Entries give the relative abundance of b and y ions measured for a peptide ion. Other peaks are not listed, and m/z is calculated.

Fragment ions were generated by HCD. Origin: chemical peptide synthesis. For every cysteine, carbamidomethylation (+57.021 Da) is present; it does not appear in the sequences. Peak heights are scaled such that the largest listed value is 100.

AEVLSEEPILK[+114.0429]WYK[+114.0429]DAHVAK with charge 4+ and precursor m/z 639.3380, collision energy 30
147.11 : 8 y1+
201.09 : 92 b2+
218.15 : 8 y2+
263.16 : 2 y5++
300.16 : 36 b3+
317.22 : 7 y3+
413.24 : 5 b4+
441.74 : 2 y7++
454.28 : 6 y4+
500.27 : 3 b5+
523.27 : 7 y8++
525.31 : 11 y5+
529.62 : 3 y11+++
599.67 : 25 y13+++
616.31 : 13 y9++
629.31 : 3 b6+
640.34 : 16 y6+
714.70 : 6 y16+++
737.38 : 27 y10++
758.36 : 4 b7+
785.42 : 4 y18+++
793.93 : 32 y11++
828.44 : 4 y19+++
850.47 : 10 y12++
882.48 : 12 y7+
898.99 : 100 y13++
963.52 : 16 y14++
1015.52 : 4 b15++
1028.04 : 12 y15++
1045.54 : 15 y8+
1071.55 : 38 y16++
1128.09 : 4 y17++
1231.62 : 13 y9+
1473.76 : 4 y10+

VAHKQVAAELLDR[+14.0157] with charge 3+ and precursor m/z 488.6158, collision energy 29
171.11 : 19 b2+
189.13 : 32 y1+
209.13 : 3 y3++
265.67 : 7 y4++
282.67 : 3 b5++
304.16 : 24 y2+
308.17 : 13 b3+
330.19 : 2 y5++
332.20 : 11 b6++
365.71 : 2 y6++
367.72 : 31 b7++
403.24 : 18 b8++
417.25 : 82 y3+
436.27 : 6 b4+
467.76 : 22 b9++
524.30 : 7 b10++
530.33 : 81 y4+
564.33 : 25 b5+
578.84 : 15 y10++
638.36 : 3 b12++
647.37 : 27 y11++
659.37 : 66 y5+
663.39 : 15 b6+
682.89 : 10 y12++
730.41 : 100 y6+
734.43 : 12 b7+
801.45 : 39 y7+
805.47 : 10 b8+
900.51 : 7 y8+
934.51 : 12 b9+
1028.57 : 7 y9+
1156.67 : 3 y10+

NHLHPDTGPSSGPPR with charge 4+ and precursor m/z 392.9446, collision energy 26
175.12 : 14 y1+
185.12 : 23 y3++
213.63 : 6 y4++
251.63 : 1 b4++
252.11 : 14 b2+
257.14 : 3 y5++
272.17 : 39 y2+
357.67 : 4 b6++
365.19 : 12 b3+
369.22 : 58 y3+
408.19 : 6 b7++
426.25 : 45 y4+
436.70 : 100 b8++
485.23 : 10 b9++
485.73 : 2 y10++
502.25 : 23 b4+
513.28 : 27 y5+
528.75 : 6 b10++
600.31 : 9 y6+
714.33 : 3 b6+
815.38 : 1 b7+
872.40 : 7 b8+

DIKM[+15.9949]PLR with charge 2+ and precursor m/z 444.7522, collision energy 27
175.12 : 11 y1+
229.12 : 9 b2+
266.65 : 1 y4++
330.70 : 100 y5++
357.21 : 8 b3+
385.26 : 56 y3+
387.24 : 90 y6++
504.25 : 7 b4+
532.29 : 61 y4+
660.39 : 47 y5+
714.39 : 2 b6+

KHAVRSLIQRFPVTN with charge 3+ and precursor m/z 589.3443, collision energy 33
133.06 : 61 y1+
234.11 : 43 y2+
266.16 : 11 b2+
337.20 : 2 b3+
340.20 : 1 b6++
396.75 : 5 b7++
430.23 : 6 y4+
436.27 : 6 b4+
453.29 : 4 b8++
517.32 : 2 b9++
577.30 : 2 y5+
595.37 : 8 b10++
665.88 : 2 y11++
668.90 : 4 b11++
715.42 : 12 y12++
717.43 : 4 b12++
733.40 : 4 y6+
750.94 : 100 y13++
766.96 : 20 b13++
817.49 : 7 b14++
819.47 : 92 y14++
861.46 : 4 y7+
974.54 : 2 y8+

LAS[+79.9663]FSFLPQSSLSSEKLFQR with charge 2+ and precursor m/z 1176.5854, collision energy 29
175.12 : 7 y1+
303.18 : 6 y2+
450.25 : 11 y3+
563.33 : 9 y4+
691.42 : 7 y5+
753.90 : 24 y13++
810.44 : 12 y14++
883.98 : 5 y15++
907.50 : 8 y7+
927.49 : 5 y16++
994.53 : 11 y8+
1001.03 : 12 y17++
1084.52 : 5 y18++
1107.62 : 9 y9+
1194.65 : 10 y10+
1281.68 : 10 y11+
1409.74 : 6 y12+
1506.79 : 100 y13+
1619.88 : 5 y14+

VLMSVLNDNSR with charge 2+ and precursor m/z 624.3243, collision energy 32
175.12 : 8 y1+
213.16 : 82 b2+
262.15 : 4 y2+
344.20 : 5 b3+
359.68 : 1 y6++
376.19 : 23 y3+
409.21 : 2 y7++
431.23 : 5 b4+
491.22 : 11 y4+
518.25 : 2 y9++
530.30 : 1 b5+
605.26 : 48 y5+
718.35 : 97 y6+
817.42 : 35 y7+
904.45 : 100 y8+
1035.49 : 98 y9+
1148.57 : 7 y10+

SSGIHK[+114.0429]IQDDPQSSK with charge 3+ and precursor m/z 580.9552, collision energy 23
147.11 : 4 y1+
175.07 : 27 b2+
232.09 : 4 b3+
234.14 : 4 y2+
273.65 : 5 y5++
321.18 : 8 y3+
345.18 : 6 b4+
362.69 : 4 b6++
419.23 : 47 b7++
452.70 : 13 y8++
482.24 : 9 b5+
483.26 : 60 b8++
509.25 : 6 y9++
540.78 : 26 b9++
546.29 : 75 y5+
598.29 : 79 b10++
630.31 : 14 y10++
661.32 : 23 y6+
698.84 : 42 y11++
710.84 : 11 b12++
724.37 : 10 b6+
754.36 : 7 b13++
755.39 : 9 y12++
776.34 : 69 y7+
783.90 : 100 y13++
797.88 : 5 b14++
827.41 : 11 y14++
837.46 : 17 b7+
904.40 : 57 y8+

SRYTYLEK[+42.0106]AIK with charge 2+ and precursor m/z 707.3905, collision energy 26
147.11 : 50 y1+
244.14 : 4 b2+
260.20 : 32 y2+
331.23 : 20 y3+
501.34 : 28 y4+
508.25 : 4 b4+
542.28 : 55 b8++
577.80 : 45 b9++
630.38 : 9 y5+
634.34 : 12 b10++
671.31 : 11 b5+
743.47 : 5 y6+
784.40 : 22 b6+
906.53 : 8 y7+
913.44 : 43 b7+
1007.58 : 4 y8+
1083.55 : 29 b8+
1154.58 : 100 b9+
1170.64 : 20 y9+
1267.67 : 74 b10+